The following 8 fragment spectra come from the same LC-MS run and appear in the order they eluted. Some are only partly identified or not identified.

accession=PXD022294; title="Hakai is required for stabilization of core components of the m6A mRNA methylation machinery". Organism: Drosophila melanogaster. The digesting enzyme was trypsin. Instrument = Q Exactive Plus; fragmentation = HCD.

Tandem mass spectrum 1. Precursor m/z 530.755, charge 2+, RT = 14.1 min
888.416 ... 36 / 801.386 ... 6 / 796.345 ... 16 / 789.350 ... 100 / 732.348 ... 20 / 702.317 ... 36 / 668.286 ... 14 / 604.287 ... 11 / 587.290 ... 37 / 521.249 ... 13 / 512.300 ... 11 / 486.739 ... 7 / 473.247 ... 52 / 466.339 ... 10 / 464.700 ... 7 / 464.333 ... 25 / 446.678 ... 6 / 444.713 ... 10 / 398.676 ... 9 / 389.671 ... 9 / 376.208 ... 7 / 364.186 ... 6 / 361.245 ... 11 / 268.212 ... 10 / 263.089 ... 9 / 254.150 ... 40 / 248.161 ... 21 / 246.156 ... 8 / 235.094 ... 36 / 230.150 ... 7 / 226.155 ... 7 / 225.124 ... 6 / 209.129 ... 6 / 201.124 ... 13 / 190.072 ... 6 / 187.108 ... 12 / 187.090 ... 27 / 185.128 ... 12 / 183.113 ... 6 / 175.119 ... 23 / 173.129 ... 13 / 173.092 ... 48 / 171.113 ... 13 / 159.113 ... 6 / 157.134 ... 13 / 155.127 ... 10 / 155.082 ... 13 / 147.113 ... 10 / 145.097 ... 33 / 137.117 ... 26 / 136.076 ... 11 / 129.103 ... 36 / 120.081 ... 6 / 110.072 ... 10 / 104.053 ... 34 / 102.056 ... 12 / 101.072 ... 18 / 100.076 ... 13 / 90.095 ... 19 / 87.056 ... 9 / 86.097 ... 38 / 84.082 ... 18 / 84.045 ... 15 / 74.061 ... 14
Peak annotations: 789.35 = y7 | 473.25 = y4 | 173.09 = b2 | 254.15 = b3-H2O | 587.29 = y5 | 888.42 = y8 | 702.32 = y6 | 145.10 = a2 | 175.12 = y1 | 668.29 = b7-NH3 | 74.06 = imm(T) | 155.08 = b2-H2O | 444.71 = y8^2 | 87.06 = imm(N)
Candidate: ATVSDNPSNR (prob. 0.98)

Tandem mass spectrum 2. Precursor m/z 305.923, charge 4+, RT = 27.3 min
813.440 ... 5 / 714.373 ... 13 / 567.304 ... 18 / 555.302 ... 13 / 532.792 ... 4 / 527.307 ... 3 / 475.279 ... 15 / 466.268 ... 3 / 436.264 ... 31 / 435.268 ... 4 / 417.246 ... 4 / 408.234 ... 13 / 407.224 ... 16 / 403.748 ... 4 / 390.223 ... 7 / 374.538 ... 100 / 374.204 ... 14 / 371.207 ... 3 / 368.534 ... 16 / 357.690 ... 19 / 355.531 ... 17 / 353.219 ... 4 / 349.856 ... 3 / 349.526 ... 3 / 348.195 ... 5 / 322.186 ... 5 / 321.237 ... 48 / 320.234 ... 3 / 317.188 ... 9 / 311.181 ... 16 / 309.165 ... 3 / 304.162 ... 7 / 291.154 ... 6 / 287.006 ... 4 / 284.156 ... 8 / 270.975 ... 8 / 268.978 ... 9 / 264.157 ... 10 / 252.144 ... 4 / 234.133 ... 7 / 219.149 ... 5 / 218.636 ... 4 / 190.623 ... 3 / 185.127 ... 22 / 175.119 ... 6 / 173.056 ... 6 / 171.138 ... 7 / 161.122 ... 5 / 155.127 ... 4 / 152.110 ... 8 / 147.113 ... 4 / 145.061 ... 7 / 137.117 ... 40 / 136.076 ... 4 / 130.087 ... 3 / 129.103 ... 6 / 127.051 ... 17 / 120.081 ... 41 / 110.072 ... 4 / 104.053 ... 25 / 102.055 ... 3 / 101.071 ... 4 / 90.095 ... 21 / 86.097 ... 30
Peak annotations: no assignments
Candidate: unknown

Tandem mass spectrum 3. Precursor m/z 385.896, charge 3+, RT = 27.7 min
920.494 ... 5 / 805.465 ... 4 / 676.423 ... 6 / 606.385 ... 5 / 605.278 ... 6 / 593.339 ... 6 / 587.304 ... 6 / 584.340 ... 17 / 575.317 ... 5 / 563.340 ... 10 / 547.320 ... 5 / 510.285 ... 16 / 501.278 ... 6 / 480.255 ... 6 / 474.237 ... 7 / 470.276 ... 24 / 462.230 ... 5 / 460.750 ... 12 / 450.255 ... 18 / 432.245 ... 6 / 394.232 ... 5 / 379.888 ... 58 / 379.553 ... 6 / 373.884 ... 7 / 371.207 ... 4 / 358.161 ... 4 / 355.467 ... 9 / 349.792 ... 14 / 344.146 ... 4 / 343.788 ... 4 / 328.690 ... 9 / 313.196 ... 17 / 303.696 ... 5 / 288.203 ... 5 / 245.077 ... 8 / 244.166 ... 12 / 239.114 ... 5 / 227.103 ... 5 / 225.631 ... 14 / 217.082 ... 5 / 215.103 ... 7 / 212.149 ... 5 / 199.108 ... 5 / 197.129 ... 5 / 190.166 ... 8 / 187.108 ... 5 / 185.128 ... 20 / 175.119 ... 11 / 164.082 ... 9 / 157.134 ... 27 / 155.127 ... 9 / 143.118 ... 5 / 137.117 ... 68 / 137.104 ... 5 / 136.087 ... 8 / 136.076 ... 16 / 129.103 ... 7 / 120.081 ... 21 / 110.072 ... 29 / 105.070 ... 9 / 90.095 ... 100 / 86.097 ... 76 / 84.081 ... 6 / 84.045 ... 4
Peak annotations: no assignments
Candidate: unassigned

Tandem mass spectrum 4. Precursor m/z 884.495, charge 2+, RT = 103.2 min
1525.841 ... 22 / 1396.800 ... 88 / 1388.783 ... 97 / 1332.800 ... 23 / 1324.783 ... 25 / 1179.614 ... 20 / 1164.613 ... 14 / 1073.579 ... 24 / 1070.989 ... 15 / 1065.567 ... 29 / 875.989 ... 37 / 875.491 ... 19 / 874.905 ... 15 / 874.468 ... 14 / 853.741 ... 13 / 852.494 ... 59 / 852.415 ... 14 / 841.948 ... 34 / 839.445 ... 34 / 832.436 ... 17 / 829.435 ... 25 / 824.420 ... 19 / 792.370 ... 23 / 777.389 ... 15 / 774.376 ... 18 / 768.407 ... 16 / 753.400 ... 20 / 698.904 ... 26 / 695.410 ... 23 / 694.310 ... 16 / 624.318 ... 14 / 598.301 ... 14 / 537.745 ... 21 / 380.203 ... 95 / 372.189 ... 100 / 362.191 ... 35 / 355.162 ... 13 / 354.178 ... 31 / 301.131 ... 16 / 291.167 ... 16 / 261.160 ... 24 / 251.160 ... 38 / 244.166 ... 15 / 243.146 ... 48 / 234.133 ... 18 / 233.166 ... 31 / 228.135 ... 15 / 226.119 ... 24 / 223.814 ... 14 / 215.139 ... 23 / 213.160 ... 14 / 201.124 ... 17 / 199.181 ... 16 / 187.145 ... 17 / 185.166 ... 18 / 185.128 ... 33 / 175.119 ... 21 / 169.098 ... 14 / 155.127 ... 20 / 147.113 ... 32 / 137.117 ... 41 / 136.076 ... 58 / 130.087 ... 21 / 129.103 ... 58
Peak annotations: no assignments
Candidate: no confident match

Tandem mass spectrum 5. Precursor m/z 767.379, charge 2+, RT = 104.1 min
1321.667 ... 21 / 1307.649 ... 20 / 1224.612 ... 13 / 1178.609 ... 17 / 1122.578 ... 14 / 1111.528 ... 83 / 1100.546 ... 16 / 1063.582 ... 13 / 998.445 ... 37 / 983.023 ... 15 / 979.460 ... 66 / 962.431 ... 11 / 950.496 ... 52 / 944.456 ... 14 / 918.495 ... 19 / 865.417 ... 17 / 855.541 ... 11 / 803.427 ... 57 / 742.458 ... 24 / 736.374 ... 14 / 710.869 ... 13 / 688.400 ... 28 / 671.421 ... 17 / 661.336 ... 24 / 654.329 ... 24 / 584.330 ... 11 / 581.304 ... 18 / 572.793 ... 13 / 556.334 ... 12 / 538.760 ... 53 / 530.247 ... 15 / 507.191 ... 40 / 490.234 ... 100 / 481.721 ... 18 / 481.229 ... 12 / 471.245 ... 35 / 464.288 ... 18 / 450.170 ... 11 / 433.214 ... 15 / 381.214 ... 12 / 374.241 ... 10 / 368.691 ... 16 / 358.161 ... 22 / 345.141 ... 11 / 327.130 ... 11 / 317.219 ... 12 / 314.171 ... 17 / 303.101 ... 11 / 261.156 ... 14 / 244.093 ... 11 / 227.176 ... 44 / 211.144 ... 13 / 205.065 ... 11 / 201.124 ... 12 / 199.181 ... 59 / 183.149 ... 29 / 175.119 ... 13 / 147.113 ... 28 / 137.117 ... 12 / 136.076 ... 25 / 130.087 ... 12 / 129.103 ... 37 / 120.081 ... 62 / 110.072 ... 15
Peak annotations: no assignments
Candidate: not identified

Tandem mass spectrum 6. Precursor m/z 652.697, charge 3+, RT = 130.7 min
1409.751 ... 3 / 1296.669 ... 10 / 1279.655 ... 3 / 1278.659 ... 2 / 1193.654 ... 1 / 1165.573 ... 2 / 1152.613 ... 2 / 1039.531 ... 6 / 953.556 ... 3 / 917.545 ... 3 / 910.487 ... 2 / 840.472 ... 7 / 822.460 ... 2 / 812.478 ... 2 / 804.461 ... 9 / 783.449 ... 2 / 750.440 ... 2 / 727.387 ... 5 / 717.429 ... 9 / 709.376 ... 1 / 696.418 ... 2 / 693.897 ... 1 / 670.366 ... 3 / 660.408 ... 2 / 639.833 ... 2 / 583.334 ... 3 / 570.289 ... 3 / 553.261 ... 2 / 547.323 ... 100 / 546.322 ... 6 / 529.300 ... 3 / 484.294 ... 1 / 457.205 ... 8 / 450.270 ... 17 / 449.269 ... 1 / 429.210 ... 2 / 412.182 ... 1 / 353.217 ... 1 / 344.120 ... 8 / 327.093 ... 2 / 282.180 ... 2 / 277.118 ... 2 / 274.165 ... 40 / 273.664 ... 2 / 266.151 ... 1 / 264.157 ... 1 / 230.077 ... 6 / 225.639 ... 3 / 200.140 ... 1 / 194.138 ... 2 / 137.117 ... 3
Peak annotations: no assignments
Candidate: unknown

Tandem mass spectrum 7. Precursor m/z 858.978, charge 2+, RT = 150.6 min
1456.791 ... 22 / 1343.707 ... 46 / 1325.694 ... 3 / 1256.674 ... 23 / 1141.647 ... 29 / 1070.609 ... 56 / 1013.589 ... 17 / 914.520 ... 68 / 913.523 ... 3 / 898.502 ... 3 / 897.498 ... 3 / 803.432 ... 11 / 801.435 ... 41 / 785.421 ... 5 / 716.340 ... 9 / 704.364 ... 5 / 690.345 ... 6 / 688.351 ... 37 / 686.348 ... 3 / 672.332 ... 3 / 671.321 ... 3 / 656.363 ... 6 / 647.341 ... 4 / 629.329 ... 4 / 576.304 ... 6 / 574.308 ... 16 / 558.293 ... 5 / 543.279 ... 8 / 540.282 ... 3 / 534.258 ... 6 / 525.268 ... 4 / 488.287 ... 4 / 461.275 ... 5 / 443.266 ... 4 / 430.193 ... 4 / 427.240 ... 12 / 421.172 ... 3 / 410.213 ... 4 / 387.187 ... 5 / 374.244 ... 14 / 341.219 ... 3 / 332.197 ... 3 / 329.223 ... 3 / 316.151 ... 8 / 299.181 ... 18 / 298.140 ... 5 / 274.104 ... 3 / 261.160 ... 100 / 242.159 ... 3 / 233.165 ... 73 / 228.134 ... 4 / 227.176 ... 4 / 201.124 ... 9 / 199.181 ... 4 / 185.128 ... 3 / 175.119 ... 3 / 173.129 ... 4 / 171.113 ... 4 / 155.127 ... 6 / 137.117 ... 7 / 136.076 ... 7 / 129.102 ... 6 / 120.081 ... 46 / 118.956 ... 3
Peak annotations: no assignments
Candidate: unassigned

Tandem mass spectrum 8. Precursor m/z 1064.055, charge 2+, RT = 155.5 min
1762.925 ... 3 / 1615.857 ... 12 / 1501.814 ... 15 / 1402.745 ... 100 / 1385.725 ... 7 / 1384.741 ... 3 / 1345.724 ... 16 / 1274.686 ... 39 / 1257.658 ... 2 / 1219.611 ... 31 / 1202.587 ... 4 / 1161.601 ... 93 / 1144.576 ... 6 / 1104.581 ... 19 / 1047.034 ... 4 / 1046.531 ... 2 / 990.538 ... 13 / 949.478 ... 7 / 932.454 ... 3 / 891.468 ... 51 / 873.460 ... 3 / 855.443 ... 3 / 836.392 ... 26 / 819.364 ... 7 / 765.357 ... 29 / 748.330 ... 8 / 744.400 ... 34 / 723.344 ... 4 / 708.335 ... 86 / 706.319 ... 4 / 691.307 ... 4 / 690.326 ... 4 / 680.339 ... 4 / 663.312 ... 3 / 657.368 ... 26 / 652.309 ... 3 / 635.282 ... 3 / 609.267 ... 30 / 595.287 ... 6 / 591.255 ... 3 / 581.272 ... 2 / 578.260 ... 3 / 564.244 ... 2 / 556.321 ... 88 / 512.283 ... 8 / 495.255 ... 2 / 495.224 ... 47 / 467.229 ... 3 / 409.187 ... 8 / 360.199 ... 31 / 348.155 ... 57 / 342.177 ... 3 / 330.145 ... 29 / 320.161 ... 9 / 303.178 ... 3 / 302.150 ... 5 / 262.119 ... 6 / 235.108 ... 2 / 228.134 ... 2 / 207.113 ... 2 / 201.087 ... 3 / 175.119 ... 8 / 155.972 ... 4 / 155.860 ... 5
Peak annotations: no assignments
Candidate: no reliable match